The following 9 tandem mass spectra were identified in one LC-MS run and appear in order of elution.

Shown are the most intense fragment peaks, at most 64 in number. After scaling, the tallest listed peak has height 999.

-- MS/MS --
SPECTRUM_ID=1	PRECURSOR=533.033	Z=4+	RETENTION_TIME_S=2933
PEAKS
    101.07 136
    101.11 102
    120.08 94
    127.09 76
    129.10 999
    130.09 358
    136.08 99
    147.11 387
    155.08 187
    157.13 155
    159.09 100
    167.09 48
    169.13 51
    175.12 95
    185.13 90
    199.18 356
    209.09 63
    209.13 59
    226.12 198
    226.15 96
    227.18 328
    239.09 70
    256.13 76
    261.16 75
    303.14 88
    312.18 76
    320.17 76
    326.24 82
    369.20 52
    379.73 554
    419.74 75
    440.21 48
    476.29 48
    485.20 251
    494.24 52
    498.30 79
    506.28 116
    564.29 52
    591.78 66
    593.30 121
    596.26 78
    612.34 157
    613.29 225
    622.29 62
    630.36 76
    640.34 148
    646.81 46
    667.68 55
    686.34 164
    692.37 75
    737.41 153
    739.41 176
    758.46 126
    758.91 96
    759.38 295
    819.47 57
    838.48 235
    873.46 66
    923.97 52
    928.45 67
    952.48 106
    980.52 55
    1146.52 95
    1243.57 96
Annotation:
147.11: y1
261.16: y2
758.46: y6
379.73: y6^2
758.91: y12^2
506.28: y12^3
873.46: y14^2
923.97: y15^2
952.48: y16^2
667.68: y17^3
226.15: b2
613.29: b6
686.34: b12^2
129.10: y1-H2O
130.09: y1-NH3
209.13: b2-NH3
596.26: b6-NH3
101.11: a1
256.13: PGT internal
440.21: PVQD internal
485.20: PGTND internal
498.30: LREV internal
101.07: Q immonium
136.08: Y immonium
Best candidate: KPGTNDYRPVQDLREVNK, 90%

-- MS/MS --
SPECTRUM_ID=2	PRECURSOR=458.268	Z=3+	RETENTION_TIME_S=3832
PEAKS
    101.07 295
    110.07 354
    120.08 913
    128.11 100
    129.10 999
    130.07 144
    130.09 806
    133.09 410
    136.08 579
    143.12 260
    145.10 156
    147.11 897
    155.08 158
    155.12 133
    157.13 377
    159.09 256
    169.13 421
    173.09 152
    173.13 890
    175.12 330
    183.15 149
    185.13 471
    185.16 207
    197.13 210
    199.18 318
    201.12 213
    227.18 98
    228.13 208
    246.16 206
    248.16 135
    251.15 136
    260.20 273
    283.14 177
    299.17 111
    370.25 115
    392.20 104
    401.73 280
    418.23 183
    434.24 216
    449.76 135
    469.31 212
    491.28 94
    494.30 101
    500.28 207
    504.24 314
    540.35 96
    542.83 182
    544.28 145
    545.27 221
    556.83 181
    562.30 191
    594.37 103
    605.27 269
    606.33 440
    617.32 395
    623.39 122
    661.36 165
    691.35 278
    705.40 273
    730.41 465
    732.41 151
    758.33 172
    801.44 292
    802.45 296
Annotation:
147.11: y1
248.16: y2
434.24: y3
562.30: y4
661.36: y5
732.41: y6
370.25: b3
469.31: b4
540.35: b5
129.10: y1-H2O
130.09: y1-NH3
544.28: y4-H2O
545.27: y4-NH3
623.39: b6-H2O
299.17: QVA internal
101.07: Q immonium
159.09: W immonium
Best candidate: KLQVATAVQWTK, 99%

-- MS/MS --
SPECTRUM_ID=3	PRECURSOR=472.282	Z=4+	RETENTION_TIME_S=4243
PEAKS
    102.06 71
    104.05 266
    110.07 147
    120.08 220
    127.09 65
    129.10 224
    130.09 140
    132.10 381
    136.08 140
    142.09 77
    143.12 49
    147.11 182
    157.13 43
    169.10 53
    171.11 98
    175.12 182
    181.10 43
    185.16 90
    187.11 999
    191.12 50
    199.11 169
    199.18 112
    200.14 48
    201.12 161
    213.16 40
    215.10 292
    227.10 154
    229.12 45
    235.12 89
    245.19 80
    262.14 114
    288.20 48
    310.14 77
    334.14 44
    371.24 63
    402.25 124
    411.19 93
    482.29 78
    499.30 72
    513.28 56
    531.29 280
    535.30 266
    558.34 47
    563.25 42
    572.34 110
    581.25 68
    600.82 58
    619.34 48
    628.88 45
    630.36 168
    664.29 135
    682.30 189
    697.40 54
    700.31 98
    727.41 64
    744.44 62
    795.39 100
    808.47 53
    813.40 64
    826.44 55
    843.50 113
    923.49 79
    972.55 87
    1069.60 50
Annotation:
175.12: y1
288.20: y2
402.25: y3
531.29: y4
630.36: y5
371.24: b3
572.34: b10^2
628.88: b11^2
513.28: y4-H2O
102.06: E immonium
110.07: H immonium
Best candidate: RTLPKPHLEAIVENLR, 90%

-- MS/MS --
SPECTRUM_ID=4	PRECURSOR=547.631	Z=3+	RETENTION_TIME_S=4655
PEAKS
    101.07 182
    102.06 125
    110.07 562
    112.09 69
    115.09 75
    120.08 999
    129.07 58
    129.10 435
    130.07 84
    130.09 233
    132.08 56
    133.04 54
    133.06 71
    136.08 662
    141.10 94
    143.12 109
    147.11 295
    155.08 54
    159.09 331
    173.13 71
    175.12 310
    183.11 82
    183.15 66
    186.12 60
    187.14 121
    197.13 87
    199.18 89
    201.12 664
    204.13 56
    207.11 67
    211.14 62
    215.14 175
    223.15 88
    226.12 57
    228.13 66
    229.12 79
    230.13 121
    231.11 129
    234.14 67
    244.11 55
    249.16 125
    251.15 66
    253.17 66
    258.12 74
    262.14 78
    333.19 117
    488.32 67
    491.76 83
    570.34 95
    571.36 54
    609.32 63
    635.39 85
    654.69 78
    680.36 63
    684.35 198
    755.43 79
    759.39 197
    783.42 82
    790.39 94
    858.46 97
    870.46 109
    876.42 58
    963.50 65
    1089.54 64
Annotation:
175.12: y1
759.39: y6
858.46: y7
229.12: b3^2
684.35: b6
783.42: b7
609.32: b5-H2O
755.43: a7
228.13: GLG internal
110.07: H immonium
112.09: R-NH3 immonium
136.08: Y immonium
159.09: W immonium
Best candidate: RHYGLGVVGNWLNR, 90%

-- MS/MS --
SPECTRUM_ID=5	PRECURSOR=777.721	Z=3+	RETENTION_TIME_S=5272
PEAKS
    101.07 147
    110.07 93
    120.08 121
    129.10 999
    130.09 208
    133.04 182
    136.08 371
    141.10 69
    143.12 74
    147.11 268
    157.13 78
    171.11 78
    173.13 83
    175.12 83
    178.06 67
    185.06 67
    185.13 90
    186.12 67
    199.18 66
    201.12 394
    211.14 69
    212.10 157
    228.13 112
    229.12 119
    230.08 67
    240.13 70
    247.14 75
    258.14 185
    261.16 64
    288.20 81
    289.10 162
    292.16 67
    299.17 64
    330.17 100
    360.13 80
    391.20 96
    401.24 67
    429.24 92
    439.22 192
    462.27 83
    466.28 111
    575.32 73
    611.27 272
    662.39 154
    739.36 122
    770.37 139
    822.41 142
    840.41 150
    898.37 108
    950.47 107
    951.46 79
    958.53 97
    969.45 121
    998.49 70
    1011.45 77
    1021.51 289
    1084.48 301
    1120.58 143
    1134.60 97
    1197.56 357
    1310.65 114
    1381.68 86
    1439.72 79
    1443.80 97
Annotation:
147.11: y1
439.22: y3
611.27: y5
739.36: y6
840.41: y7
969.45: y8
1084.48: y9
1197.56: y10
1310.65: y11
1381.68: y12
292.16: b2
462.27: b4
662.39: b6
822.41: b7
950.47: b8
1021.51: b9
1134.60: b10
129.10: y1-H2O
130.09: y1-NH3
258.14: y2-H2O
143.12: GI-CO internal
157.13: AI-CO internal
171.11: GI internal
173.13: IS-CO internal
185.13: AI internal
186.12: KG internal
201.12: IS internal
229.12: LD internal
289.10: C[+57.0215]Q internal
360.13: C[+57.0215]QA internal
101.07: Q immonium
133.04: C(cam) immonium
136.08: Y immonium
Best candidate: KYGISLC[+57.0215]QAILDETKGDYEK, 99%

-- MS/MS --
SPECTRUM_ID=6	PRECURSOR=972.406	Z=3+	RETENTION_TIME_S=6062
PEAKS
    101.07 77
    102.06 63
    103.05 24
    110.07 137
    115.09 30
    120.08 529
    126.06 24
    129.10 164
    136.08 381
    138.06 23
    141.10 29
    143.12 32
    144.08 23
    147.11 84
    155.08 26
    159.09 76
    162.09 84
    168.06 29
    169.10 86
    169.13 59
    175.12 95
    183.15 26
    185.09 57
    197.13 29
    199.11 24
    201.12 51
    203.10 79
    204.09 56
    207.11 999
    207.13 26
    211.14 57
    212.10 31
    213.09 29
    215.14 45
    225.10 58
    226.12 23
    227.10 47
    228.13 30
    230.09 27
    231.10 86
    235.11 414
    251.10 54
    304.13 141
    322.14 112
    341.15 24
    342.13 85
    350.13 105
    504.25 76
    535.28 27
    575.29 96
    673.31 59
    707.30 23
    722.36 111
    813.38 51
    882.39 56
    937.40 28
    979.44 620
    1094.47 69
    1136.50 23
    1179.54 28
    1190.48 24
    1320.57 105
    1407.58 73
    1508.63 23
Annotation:
175.12: y1
504.25: y4
575.29: y5
722.36: y6
882.39: y7
979.44: y8
1094.47: y9
1320.57: y11
235.11: b2
322.14: b3
1407.58: b11
304.13: b3-H2O
207.11: a2
185.09: SP internal
199.11: PE-CO internal
213.09: DP internal
225.10: SH internal
227.10: PE internal
251.10: YS internal
342.13: PED internal
350.13: SFD internal
101.07: Q immonium
102.06: E immonium
110.07: H immonium
120.08: F immonium
136.08: Y immonium
159.09: W immonium
Best candidate: SFSFDYSYWSHTSPEDPC[+57.0215]FASQNR, 99%

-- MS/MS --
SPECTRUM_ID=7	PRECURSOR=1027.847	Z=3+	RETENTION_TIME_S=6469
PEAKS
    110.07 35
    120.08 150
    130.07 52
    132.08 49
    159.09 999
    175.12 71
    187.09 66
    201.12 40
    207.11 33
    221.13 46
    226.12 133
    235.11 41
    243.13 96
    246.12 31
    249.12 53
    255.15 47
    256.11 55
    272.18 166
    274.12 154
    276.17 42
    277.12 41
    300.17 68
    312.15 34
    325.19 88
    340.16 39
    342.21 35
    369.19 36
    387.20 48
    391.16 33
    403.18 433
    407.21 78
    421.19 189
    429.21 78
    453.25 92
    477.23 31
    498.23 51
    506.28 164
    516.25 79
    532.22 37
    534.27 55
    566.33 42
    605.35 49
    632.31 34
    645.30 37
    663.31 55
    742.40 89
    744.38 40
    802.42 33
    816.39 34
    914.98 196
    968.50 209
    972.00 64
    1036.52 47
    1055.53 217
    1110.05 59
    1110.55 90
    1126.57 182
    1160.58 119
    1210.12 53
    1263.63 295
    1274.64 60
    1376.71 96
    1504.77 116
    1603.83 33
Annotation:
175.12: y1
276.17: y2
407.21: y3
506.28: y4
605.35: y5
742.40: y6
968.50: y8
1055.53: y9
1126.57: y10
1263.63: y11
632.31: y11^2
1376.71: y12
1504.77: y13
1603.83: y14
802.42: y14^2
914.98: y16^2
972.00: y17^2
1036.52: y18^2
1110.05: y19^2
1160.58: y20^2
1210.12: y21^2
1274.64: y22^2
235.11: b2
421.19: b3
534.27: b4
663.31: b5
403.18: b3-H2O
645.30: b5-H2O
744.38: b6-H2O
207.11: a2
201.12: VT internal
221.13: TF-CO internal
226.12: PQ internal
243.13: IE internal
246.12: SW-CO internal
249.12: TF internal
256.11: SW-H2O internal
272.18: WI-CO internal
274.12: SW internal
277.12: FE internal
300.17: WI internal
325.19: PQV internal
340.16: NPQ internal
369.19: SWI-H2O internal
387.20: SWI internal
391.16: FEN internal
429.21: WIE internal
453.25: PQVQ internal
477.23: EVTF internal
566.33: PQVQI internal
110.07: H immonium
120.08: F immonium
159.09: W immonium
1110.55: y19^2 M+1
Best candidate: FSWIEVTFENPQVQIHASPEHVVMTR, 99%

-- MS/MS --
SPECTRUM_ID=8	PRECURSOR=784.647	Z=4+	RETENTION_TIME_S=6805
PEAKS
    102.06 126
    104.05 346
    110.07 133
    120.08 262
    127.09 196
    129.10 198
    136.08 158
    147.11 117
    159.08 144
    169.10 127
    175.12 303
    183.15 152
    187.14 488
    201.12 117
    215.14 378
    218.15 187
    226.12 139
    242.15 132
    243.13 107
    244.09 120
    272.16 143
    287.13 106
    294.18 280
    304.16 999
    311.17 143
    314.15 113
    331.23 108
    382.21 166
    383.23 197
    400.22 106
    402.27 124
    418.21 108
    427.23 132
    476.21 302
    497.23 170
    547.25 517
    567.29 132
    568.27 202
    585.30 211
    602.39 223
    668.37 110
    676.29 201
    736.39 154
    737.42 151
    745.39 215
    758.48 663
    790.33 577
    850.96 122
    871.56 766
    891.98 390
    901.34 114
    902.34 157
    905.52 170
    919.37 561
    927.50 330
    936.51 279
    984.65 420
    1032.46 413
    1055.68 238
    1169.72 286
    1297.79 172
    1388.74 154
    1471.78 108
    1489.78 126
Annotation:
175.12: y1
304.16: y2
476.21: y4
547.25: y5
215.14: b2
1388.74: b12
1489.78: b13
745.39: b13^2
936.51: b17^2
287.13: y2-NH3
1471.78: b13-H2O
736.39: b13-H2O^2
891.98: b16-H2O^2
927.50: b17-H2O^2
187.14: a2
244.09: DAG internal
383.23: PLTA internal
102.06: E immonium
104.05: M immonium
110.07: H immonium
Best candidate: TILQMSLDHHIVTPLTAM[+15.9949]VIENDAGDER, 90%

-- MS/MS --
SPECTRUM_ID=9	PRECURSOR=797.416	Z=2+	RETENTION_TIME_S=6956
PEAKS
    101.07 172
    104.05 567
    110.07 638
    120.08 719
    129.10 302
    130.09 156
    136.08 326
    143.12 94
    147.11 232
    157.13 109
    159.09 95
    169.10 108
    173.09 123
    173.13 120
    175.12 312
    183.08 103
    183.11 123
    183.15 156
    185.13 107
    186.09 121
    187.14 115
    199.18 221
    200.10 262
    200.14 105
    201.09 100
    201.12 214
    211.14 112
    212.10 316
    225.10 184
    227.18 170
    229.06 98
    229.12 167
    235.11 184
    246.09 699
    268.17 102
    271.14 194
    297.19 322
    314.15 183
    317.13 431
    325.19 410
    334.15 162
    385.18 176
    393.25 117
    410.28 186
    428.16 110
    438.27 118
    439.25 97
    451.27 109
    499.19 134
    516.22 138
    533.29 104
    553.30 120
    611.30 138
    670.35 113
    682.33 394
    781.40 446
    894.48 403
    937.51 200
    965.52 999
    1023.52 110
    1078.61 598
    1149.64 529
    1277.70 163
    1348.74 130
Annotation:
175.12: y1
451.27: y3
611.30: y4
682.33: y5
781.40: y6
894.48: y7
965.52: y8
1078.61: y9
1149.64: y10
1277.70: y11
1348.74: y12
246.09: b2
317.13: b3
516.22: b5
229.06: b2-NH3
428.16: b4-NH3
499.19: b5-NH3
157.13: AI-CO internal
185.13: AI internal
186.09: NA internal
200.10: AQ internal
271.14: AQA internal
314.15: NAQ internal
385.18: NAQA internal
101.07: Q immonium
104.05: M immonium
136.08: Y immonium
Best candidate: MNAQAIALVAC[+57.0215]YLR, 99%

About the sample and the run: Organisms in this study: Homo sapiens and Mus musculus. Sample conditions: strain: Pan02 (pancreatic cancer cell line); material: exosomes from cell culture supernatant; extract: sequential ultracentrifugation, tryptic digest. Protease for the digest: trypsin. Method used for fragmentation: HCD.